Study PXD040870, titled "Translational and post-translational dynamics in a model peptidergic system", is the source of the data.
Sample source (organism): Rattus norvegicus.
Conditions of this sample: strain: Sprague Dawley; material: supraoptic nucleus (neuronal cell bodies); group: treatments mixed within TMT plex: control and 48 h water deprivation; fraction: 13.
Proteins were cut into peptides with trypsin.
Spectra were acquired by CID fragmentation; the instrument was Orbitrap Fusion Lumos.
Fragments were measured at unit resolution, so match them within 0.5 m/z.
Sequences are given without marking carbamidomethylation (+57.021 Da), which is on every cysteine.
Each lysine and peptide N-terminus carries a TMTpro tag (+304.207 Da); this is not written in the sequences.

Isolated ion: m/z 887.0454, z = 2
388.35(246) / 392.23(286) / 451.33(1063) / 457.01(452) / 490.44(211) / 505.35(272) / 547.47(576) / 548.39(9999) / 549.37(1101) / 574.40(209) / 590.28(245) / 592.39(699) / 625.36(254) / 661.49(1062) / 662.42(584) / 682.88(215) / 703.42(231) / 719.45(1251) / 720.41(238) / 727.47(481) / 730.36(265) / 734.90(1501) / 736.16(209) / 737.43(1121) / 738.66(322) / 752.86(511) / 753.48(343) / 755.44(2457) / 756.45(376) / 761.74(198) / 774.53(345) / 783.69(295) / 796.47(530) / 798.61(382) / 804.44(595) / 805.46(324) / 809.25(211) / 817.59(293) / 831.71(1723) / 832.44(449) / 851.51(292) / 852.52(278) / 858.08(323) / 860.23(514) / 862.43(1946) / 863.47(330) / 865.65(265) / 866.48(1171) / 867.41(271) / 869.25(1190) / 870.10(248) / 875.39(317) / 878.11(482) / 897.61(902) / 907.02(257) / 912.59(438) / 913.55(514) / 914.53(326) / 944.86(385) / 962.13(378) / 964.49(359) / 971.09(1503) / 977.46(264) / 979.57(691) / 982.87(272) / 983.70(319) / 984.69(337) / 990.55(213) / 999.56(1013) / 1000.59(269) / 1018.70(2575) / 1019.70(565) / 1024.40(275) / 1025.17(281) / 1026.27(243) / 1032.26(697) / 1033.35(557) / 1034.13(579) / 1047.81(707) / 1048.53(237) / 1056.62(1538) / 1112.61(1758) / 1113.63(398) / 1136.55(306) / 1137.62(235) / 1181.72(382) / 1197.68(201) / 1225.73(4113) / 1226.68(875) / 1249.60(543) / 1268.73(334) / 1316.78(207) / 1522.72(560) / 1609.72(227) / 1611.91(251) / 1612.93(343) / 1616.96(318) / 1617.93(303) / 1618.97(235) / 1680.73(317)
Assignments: y1 +K = 451.33 | y2 +P = 548.39 | y3 +L = 661.49 | y4 +L = 774.53 | y6 +PF = 1018.70 | y7 +Y = 1181.72 | y8 +S = 1268.73 | b1 +S = 392.23 | b2 +L = 505.35 | b3 +S = 592.39 | b4 +Y = 755.44 | b5 +P = 852.52 | b6 +F = 999.56 | b7 +L = 1112.61 | b8 +L = 1225.73 | b3-H2O = 574.40 | b4-H2O = 737.43 | a4 = 727.47 | y2+i = 549.37 | y3+i = 662.42 | b6+i = 1000.59 | y6+i = 1019.70 | b7+i = 1113.63 | b8+i = 1226.68
Peptide: SLSYPFLLPK
Assignment confidence: very strong, 99%
Could also be: none found
Calculated mass: 1772.0733 Da | Matched intensity: 47% | Protein match: Phospholipase D1 (Pld1, P70496) | Organism: Rattus norvegicus | Neutral mass: 1772.076 Da | Order taken from the database: none